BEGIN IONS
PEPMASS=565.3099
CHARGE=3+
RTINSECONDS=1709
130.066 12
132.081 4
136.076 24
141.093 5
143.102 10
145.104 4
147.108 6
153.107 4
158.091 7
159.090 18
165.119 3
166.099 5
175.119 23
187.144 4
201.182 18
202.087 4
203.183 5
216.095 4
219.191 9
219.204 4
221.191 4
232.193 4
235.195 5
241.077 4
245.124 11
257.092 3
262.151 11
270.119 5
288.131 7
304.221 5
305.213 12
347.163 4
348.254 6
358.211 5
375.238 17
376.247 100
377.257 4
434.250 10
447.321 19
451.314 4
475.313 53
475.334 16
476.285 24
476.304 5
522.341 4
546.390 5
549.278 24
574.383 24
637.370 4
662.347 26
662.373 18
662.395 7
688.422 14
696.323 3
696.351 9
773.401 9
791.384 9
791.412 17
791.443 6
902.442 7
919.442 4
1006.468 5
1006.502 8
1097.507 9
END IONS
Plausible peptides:
* (itraq8)-AVVNSQEWTLSR	very high, 99%
Chemical formula: C67[13C]7H120N21[15N]O23; Calculated mass: 1692.9102 Da; Error: -1.4 ppm; Intensity explained: 56%; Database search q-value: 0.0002; Organism: Felis catus; Residues the ladder does not order: S5-Q6
Peak identities: y1-NH3 (158.091) | immonium W (159.090) | y1 (175.119) | y2-NH3 (245.124) | y2 (262.151) | cleaved tag (305.213) | a1 (348.254) | y3-NH3 (358.211) | y3 (375.238) | b1 (376.247) | a2 (447.321) | b2 (475.313) | y4 (476.285) | a3 (546.390) | b3 (574.383) | y5 (662.373) | b4 (688.422) | y6-H2O (773.401) | y6 (791.412) | y7-NH3 (902.442) | y8 (1006.502)

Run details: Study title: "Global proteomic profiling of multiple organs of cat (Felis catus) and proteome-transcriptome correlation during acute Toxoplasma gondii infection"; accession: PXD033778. Origin (species): Felis catus. Proteins were cut into peptides with trypsin. The spectra were recorded on TripleTOF 5600.